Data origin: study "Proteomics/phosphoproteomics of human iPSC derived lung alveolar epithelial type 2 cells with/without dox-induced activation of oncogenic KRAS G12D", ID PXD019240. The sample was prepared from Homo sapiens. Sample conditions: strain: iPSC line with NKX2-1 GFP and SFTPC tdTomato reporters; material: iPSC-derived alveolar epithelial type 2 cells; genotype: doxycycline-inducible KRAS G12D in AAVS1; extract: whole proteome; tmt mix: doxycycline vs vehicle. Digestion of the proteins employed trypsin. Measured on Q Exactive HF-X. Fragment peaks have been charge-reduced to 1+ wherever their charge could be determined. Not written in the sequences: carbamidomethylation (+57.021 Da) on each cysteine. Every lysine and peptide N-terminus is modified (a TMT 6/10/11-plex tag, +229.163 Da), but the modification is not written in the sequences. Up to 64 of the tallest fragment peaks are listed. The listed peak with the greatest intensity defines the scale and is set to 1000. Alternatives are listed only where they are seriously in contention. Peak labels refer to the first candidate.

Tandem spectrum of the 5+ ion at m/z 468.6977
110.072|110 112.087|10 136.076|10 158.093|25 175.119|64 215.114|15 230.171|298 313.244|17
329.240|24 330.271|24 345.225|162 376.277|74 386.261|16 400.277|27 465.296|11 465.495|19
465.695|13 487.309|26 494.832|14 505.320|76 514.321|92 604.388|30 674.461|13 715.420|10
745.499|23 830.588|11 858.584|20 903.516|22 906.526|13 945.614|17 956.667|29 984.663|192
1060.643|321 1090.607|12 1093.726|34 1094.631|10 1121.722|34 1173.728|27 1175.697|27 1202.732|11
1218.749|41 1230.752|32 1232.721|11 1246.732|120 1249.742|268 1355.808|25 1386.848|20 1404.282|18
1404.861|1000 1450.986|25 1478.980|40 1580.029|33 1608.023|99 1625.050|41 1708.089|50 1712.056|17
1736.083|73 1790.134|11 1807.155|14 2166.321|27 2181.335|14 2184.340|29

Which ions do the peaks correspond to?
ion	m/z
y1 +K	376.28
y2 +E	505.32
y3 +V	604.39
y6 +KEQ	1218.75
y7 +H	1355.81
b1 +V	329.24
b2 +A	400.28
b3 +N	514.32
b5 +LK	984.66
b6 +H	1121.72
b7 +K	1478.98
b8 +E	1608.02
b9 +Q	1736.08
y2-H2O	487.31
y4-NH3	715.42
a5	956.67
a6	1093.73
a7	1450.99
a8	1580.03
a9	1708.09
parent-NH3^5+	465.30
H immonium	110.07
cleaved tag	230.17
parent-NH3^5+ M+1	465.50
parent-NH3^5+ M+2	465.70

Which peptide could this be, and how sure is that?
- VANLKHKEQVEK | high

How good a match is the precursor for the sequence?
The calculated m/z is 468.6974, so the error is +0.6 ppm.